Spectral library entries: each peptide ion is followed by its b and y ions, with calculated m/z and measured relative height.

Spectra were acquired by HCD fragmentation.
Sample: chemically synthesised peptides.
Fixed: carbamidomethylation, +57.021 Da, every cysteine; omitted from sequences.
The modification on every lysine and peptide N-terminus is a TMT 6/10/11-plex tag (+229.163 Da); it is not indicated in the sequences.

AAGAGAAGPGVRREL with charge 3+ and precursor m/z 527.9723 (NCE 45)
132.10 2 <y1> / 301.21 17 <b1> / 372.24 11 <b2> / 413.75 2 <y7++> / 417.25 8 <y3> / 429.27 31 <b3> / 442.26 3 <y8++> / 477.78 2 <y9++>
500.30 24 <b4> / 541.81 2 <y11++> / 557.32 100 <b5> / 577.33 2 <y12++> / 583.34 2 <b12++> / 605.84 3 <y13++> / 628.36 53 <b6> / 641.35 8 <y14++>
672.42 2 <y5> / 699.40 11 <b7> / 756.42 10 <b8> / 826.49 2 <y7> / 883.51 3 <y8> / 954.55 2 <y9> / 1009.56 1 <b11> / 1025.59 1 <y10>
1082.61 2 <y11>

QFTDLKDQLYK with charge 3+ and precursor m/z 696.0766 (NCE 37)
358.23 67 <b1> / 376.28 54 <y1> / 505.30 25 <b2> / 539.34 54 <y2> / 596.36 17 <b6++> / 606.34 12 <b3> / 626.89 12 <y6++> / 652.42 25 <y3>
653.87 100 <b7++> / 683.43 100 <y7++> / 717.90 33 <b8++> / 721.37 92 <b4> / 740.94 12 <y8++> / 774.45 21 <b9++> / 780.48 54 <y4> / 791.47 17 <y9++>
834.46 12 <b5> / 855.98 12 <b10++> / 865.00 46 <y10++> / 895.51 25 <y5> / 1306.74 4 <b7>

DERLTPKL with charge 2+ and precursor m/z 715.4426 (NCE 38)
345.20 7 <b1> / 474.24 3 <b2> / 478.83 13 <y6++> / 489.36 1 <y2> / 543.35 100 <y7++> / 586.41 18 <y3> / 630.34 6 <b3> / 649.90 7 <b7++>
687.46 6 <y4> / 743.42 1 <b4> / 800.54 4 <y5> / 844.47 2 <b5> / 1085.69 3 <y7>

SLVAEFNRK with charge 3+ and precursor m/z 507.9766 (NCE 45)
266.69 2 <y2++> / 317.20 56 <b1> / 376.28 52 <y1> / 397.25 15 <y4++> / 430.29 100 <b2> / 461.77 1 <y5++> / 497.29 3 <y6++> / 529.35 85 <b3>
546.82 6 <y7++> / 573.83 3 <b8++> / 600.39 65 <b4> / 603.36 4 <y8++> / 646.42 2 <y3> / 729.43 46 <b5> / 793.49 5 <y4> / 876.50 6 <b6>
922.53 5 <y5> / 990.55 6 <b7> / 993.57 15 <y6> / 1092.64 7 <y7>

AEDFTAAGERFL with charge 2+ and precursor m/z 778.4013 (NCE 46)
132.10 2 <y1> / 279.17 11 <y2> / 301.21 30 <b1> / 430.25 25 <b2> / 435.27 16 <y3> / 545.28 100 <b3> / 564.31 2 <y4> / 621.34 3 <y5>
692.35 30 <b4> / 763.41 5 <y7> / 793.39 23 <b5> / 864.43 15 <b6> / 935.47 5 <b7> / 992.49 4 <b8> / 1011.53 9 <y9> / 1121.53 2 <b9>
1126.55 2 <y10>

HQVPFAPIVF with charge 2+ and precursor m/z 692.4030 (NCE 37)
166.09 7 <y1> / 265.15 9 <y2> / 367.23 10 <b1> / 419.74 24 <b5++> / 455.26 33 <b6++> / 475.29 3 <y4> / 495.29 36 <b2> / 503.79 6 <b7++>
546.33 1 <y5> / 594.36 100 <b3> / 609.86 2 <b9++> / 691.41 3 <b4> / 838.48 24 <b5> / 909.51 61 <b6> / 1006.57 2 <b7> / 1119.65 4 <b8>

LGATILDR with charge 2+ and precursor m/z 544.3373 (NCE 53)
175.12 100 <y1> / 290.15 7 <y2> / 343.25 17 <b1> / 400.28 27 <b2> / 403.23 4 <y3> / 471.31 46 <b3> / 516.31 3 <y4> / 572.36 30 <b4>
617.36 1 <y5> / 685.44 2 <b5> / 745.42 3 <y7>

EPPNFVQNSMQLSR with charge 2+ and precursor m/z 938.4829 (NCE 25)
175.12 2 <y1> / 262.15 1 <y2> / 359.21 53 <b1> / 456.27 4 <b2> / 710.85 1 <y12++> / 721.37 1 <y6> / 759.38 100 <y13++> / 814.43 2 <b5>
835.41 1 <y7> / 913.50 2 <b6> / 963.47 2 <y8> / 1041.56 2 <b7> / 1062.54 2 <y9> / 1517.75 12 <y13>

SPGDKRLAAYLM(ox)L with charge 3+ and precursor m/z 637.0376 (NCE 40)
132.10 17 <y1> / 279.14 15 <y2> / 317.20 58 <b1> / 471.28 5 <b3> / 472.28 6 <b5++> / 550.33 12 <b6++> / 586.30 100 <b4> / 606.88 2 <b7++>
642.40 9 <b8++> / 662.40 5 <y9++> / 677.91 31 <b9++> / 759.45 45 <b10++> / 796.96 2 <y12++> / 810.44 2 <y7> / 815.99 16 <b11++>

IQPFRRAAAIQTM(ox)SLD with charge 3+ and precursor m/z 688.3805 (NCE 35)
134.04 32 <y1> / 247.13 94 <y2> / 334.16 18 <y3> / 343.25 53 <b1> / 436.27 21 <b5++> / 471.31 38 <b2> / 514.32 53 <b6++> / 620.88 24 <b9++>
677.42 56 <b10++> / 741.45 100 <b11++> / 791.97 62 <b12++> / 865.49 62 <b13++> / 909.01 38 <b14++>

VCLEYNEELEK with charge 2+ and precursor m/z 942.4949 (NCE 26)
329.24 77 <b1> / 376.28 100 <y1> / 489.27 35 <b2> / 505.32 36 <y2> / 602.35 26 <b3> / 618.40 25 <y3> / 731.40 50 <b4> / 747.45 29 <y4>
876.49 17 <y5> / 894.46 26 <b5> / 990.53 22 <y6> / 1137.54 27 <b7> / 1153.59 58 <y7> / 1266.59 46 <b8> / 1282.64 30 <y8> / 1379.67 25 <b9>
1395.72 27 <y9> / 1508.71 40 <b10> / 1555.75 61 <y10>

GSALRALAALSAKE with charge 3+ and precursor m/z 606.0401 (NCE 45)
148.06 5 <y1> / 253.16 17 <y2++> / 287.19 13 <b1> / 357.73 63 <b5++> / 374.22 25 <b2> / 393.25 8 <b6++> / 445.26 100 <b3> / 449.79 14 <b7++>
485.31 25 <b8++> / 505.32 52 <y2> / 520.82 32 <b9++> / 558.34 55 <b4> / 576.36 56 <y3> / 577.37 30 <b10++> / 620.88 37 <b11++> / 656.40 15 <b12++>
663.39 94 <y4> / 714.45 7 <b5> / 765.46 17 <y13++> / 776.47 39 <y5> / 785.48 7 <b6> / 847.51 30 <y6> / 898.57 5 <b7> / 918.55 25 <y7>
969.60 7 <b8> / 1031.63 7 <y8> / 1040.64 12 <b9> / 1102.67 10 <y9> / 1153.73 7 <b10> / 1240.76 6 <b11> / 1311.79 6 <b12>

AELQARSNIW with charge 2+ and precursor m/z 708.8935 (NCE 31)
205.10 22 <y1> / 301.21 30 <b1> / 318.18 12 <y2> / 430.25 60 <b2> / 449.77 35 <b6++> / 493.29 12 <b7++> / 543.33 34 <b3> / 550.31 100 <b8++>
606.85 98 <b9++> / 671.39 75 <b4> / 675.36 9 <y5> / 742.43 38 <b5> / 746.39 25 <y6> / 874.45 31 <y7> / 987.54 60 <y8> / 1099.61 11 <b8>
1116.58 51 <y9> / 1212.69 7 <b9>

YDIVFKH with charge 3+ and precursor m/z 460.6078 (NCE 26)
156.08 35 <y1> / 257.17 7 <y2++> / 330.71 17 <y3++> / 380.24 4 <y4++> / 393.23 1 <b1> / 436.78 13 <y5++> / 494.29 2 <y6++> / 508.26 33 <b2>
513.33 20 <y2> / 612.87 100 <b6++> / 621.34 41 <b3> / 660.40 23 <y3> / 720.41 31 <b4> / 759.47 3 <y4> / 867.48 4 <b5>